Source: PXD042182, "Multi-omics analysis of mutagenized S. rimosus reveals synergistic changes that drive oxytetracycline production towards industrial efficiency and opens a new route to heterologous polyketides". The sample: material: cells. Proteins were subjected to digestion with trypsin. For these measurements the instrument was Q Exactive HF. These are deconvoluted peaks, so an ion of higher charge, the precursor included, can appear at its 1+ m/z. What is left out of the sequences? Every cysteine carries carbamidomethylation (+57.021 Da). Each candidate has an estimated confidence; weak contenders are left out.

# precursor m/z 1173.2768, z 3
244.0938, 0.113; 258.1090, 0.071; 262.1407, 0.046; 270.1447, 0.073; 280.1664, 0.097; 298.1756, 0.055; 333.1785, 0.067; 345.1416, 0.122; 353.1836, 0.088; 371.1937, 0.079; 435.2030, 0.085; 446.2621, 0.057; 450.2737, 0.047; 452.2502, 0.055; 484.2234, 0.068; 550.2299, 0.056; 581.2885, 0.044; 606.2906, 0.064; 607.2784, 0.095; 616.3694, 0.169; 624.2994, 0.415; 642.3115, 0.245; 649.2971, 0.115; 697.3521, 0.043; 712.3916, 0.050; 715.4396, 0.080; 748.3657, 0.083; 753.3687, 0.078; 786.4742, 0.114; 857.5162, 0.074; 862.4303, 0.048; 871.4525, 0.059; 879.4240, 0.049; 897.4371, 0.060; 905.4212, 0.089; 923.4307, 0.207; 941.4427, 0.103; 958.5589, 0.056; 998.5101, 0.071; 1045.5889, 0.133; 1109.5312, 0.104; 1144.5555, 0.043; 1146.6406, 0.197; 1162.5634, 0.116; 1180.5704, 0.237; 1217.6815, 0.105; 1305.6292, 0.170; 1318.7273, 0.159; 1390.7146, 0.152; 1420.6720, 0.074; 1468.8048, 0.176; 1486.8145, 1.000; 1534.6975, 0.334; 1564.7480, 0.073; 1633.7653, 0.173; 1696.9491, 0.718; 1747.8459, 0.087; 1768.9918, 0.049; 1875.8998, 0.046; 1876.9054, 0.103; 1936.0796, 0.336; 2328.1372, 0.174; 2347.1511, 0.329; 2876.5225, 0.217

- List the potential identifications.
  - NETPTVPGTPMPATSTPAAPLPATATSTAAVGLLADK, 99%

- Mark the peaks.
  y2+ 262.14; y3+ 333.18; y4+ 446.26; y6+ 616.37; y7+ 715.44; y8+ 786.47; y9+ 857.52; y10+ 958.56; y11+ 1045.59; y12+ 1146.64; y13+ 1217.68; y14+ 1318.73; y16+ 1486.81; y18+ 1696.95; y21+ 1936.08; y31+ 2876.52; b2+ 244.09; b3+ 345.14; b6+ 642.31; b9+ 897.44; y16-H2O+ 1468.80; b6-H2O+ 624.30; b9-H2O+ 879.42; b16-H2O+ 1564.75; int(PAT) 270.14; int(PTV-H2O) 280.17; int(PTV) 298.18; int(PGTP) 353.18; int(PAAPL) 450.27; int(PTVPG) 452.25; int(PGTPM) 484.22

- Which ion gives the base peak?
  The ion y16+ gives the peak at m/z 1486.8145; it corresponds to the last 16 residues (PATATSTAAVGLLADK), charge 1+.

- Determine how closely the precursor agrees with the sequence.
  That is an error of +1.8 ppm, since the calculated m/z is 1173.2747.